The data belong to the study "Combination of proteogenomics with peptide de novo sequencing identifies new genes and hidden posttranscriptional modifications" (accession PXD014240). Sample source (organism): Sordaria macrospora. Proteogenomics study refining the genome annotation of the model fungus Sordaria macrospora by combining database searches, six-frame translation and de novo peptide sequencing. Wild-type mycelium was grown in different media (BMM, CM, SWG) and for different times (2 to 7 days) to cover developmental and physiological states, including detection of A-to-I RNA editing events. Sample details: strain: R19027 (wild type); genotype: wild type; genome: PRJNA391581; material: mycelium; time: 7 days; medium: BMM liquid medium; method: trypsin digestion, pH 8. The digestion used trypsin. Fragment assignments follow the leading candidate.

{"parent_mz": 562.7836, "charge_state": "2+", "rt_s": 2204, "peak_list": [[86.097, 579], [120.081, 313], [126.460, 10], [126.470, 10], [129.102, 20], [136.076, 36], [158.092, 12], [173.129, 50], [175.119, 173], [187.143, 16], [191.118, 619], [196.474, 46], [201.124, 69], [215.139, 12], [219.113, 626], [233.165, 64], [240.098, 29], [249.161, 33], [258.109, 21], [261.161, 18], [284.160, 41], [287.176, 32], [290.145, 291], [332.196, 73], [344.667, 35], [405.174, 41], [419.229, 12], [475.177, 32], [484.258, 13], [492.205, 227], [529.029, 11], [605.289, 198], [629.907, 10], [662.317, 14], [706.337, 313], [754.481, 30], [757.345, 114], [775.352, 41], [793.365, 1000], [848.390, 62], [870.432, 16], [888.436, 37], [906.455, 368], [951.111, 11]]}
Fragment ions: 175.119: y1, 290.145: y2, 405.174: y3, 492.205: y4, 605.289: y5, 706.337: y6, 793.365: y7, 906.455: y8, 219.113: b2, 332.196: b3, 419.229: b4, 158.092: y1-NH3, 475.177: y4-NH3, 344.667: y6-H2O 2+, 775.352: y7-H2O, 888.436: y8-H2O, 191.118: a2, 173.129: internal IS-CO, 187.143: internal TI-CO, 201.124: internal IS, 215.139: internal TI, 233.165: internal FI-CO, 261.161: internal FI, 86.097: immonium L/I, 120.081: immonium F
Possible peptides:
- AFISTISDDR 99%
Modified residues: none
Calculated monoisotopic mass: 1123.5510 Da
Matched intensity: 90%
Backbone bonds with an ion: 8 of 9
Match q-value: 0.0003
Residues the ladder does not order: A1-F2